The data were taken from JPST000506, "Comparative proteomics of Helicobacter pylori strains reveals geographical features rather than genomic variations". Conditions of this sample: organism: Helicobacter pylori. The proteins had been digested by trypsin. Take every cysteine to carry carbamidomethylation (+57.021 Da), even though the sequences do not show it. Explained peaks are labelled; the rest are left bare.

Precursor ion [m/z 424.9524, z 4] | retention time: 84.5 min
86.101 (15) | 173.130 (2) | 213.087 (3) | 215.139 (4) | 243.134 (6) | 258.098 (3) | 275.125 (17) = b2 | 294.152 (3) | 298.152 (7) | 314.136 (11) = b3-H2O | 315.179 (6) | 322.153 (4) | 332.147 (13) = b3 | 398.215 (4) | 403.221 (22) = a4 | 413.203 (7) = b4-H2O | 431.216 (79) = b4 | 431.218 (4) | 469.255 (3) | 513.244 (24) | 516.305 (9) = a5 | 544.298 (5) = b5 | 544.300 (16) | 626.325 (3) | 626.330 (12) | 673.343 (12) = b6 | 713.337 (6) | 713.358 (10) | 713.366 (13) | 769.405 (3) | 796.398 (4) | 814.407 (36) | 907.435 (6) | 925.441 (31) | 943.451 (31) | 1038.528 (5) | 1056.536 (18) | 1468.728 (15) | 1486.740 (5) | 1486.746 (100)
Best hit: HHGVIETSLDMGMRN (prob. 80%)